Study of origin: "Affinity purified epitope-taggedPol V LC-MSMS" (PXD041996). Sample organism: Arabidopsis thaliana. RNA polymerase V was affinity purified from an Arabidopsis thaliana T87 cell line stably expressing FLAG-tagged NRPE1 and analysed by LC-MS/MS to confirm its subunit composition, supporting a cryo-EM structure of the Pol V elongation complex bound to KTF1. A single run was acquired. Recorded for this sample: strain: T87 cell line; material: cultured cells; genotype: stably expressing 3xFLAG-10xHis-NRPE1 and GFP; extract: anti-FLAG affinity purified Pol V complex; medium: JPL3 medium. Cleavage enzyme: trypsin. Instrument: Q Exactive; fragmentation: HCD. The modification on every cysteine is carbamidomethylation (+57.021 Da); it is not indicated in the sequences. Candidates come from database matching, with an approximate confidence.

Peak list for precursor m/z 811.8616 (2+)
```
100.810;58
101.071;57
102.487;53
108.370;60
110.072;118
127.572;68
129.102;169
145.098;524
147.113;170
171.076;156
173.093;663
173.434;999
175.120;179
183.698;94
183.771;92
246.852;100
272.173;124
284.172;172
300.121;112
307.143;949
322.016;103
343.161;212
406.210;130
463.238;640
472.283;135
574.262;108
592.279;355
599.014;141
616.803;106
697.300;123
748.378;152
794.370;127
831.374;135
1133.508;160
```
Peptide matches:
1) TASTEGNNQQEGVCK	99%
Modified residues: only the fixed ones
Theoretical neutral mass: 1621.7002 Da
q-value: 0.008
Precursor neutral mass: 1621.709 Da
Stretches of unproven order: T1-A2, S3-E5, G6-Q10
Marked peaks:
```
100.810;58 "?"
101.071;57 "Q immonium"
102.487;53 "?"
108.370;60 "?"
110.072;118 "?"
127.572;68 "?"
129.102;169 "y1-H2O"
145.098;524 "a2"
147.113;170 "y1"
171.076;156 "?"
173.093;663 "b2"
173.434;999 "?"
175.120;179 "?"
183.698;94 "?"
183.771;92 "?"
246.852;100 "?"
272.173;124 "?"
284.172;172 "?"
300.121;112 "?"
307.143;949 "y2"
322.016;103 "?"
343.161;212 "b4-H2O"
406.210;130 "y3"
463.238;640 "y4"
472.283;135 "?"
574.262;108 "y5-H2O"
592.279;355 "y5"
599.014;141 "?"
616.803;106 "?"
697.300;123 "?"
748.378;152 "?"
794.370;127 "?"
831.374;135 "y7-NH3"
1133.508;160 "y10"
```